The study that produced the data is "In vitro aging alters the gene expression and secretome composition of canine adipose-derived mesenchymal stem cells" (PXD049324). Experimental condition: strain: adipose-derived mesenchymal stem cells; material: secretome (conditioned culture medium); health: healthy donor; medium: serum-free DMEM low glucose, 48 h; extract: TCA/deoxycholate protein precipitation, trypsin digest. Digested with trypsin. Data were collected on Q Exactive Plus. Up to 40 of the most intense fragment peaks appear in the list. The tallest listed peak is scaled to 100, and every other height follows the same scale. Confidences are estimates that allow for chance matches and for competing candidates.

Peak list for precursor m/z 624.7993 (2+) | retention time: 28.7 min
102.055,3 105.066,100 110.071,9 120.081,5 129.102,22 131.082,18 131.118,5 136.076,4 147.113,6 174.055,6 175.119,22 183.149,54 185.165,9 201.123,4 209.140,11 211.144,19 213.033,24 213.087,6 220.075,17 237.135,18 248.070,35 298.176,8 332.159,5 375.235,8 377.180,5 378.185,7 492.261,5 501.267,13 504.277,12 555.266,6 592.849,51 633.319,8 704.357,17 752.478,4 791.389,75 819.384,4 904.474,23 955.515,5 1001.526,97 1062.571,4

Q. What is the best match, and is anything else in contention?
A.
1. SC[+57.0215]PLSAEESIR | 0.99

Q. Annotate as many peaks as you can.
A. 102.055 [immonium E]; 175.119 [y1]; 183.149 [int. PL-CO]; 201.123 [int. LS]; 211.144 [int. PL]; 220.075 [a2]; 248.070 [b2]; 298.176 [int. PLS]; 375.235 [y3]; 492.261 [y9-H2O++]; 501.267 [y9++]; 504.277 [y4]; 633.319 [y5]; 704.357 [y6]; 791.389 [y7]; 904.474 [y8]; 1001.526 [y9]

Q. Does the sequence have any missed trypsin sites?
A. There are none.